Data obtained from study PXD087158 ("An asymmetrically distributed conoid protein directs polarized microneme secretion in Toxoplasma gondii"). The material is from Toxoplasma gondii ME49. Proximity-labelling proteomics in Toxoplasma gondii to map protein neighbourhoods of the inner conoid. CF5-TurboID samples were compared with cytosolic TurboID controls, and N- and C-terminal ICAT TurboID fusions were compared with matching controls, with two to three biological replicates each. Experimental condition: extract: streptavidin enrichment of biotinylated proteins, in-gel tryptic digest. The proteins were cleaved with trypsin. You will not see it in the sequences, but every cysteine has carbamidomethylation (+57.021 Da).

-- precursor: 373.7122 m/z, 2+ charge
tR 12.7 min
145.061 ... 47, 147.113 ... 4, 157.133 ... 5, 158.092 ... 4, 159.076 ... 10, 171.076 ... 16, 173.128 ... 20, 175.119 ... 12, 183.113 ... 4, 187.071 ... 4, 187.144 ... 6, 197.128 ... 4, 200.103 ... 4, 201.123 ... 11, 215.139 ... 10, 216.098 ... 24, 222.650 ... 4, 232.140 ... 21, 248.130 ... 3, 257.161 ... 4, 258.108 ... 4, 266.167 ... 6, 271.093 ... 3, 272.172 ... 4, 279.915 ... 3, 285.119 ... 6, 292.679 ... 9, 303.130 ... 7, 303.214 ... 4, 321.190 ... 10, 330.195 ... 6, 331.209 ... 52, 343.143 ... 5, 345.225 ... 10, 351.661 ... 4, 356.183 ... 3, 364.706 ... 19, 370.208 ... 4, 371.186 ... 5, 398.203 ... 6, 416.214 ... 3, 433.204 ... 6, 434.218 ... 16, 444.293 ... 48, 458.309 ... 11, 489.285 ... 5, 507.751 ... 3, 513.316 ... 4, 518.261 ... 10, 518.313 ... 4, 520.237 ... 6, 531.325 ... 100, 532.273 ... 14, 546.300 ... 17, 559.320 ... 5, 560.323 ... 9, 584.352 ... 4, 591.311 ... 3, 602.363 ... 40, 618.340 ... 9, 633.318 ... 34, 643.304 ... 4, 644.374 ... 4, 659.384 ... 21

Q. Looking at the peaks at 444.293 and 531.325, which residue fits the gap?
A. The interval measures 87.032 and matches serine (S), residue mass 87.032.

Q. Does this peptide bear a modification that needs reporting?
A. The answer is no.

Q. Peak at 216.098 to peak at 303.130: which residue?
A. The gap equals 87.032 and corresponds to serine (S), which has a residue mass of 87.032.

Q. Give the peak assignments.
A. 175.119: y1 +R, 232.140: y2 +G, 331.209: y3 +V, 444.293: y4 +L, 222.650: y4++, 531.325: y5 +S, 266.167: y5++, 602.363: y6 +A, 659.384: y7 +G, 330.195: y7++, 145.061: b2 +SG, 216.098: b3 +A, 303.130: b4 +S, 416.214: b5 +L, 158.092: y1-NH3, 513.316: y5-H2O, 257.161: y5-H2O++, 584.352: y6-H2O, 292.679: y6-H2O++, 321.190: y7-H2O++, 285.119: b4-H2O, 398.203: b5-H2O, 364.706: prec-H2O++, 159.076: internal AS, 173.128: internal SL-CO, 183.113: internal SL-H2O, 201.123: internal SL

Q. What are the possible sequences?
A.
1) SGASLVGR (0.99)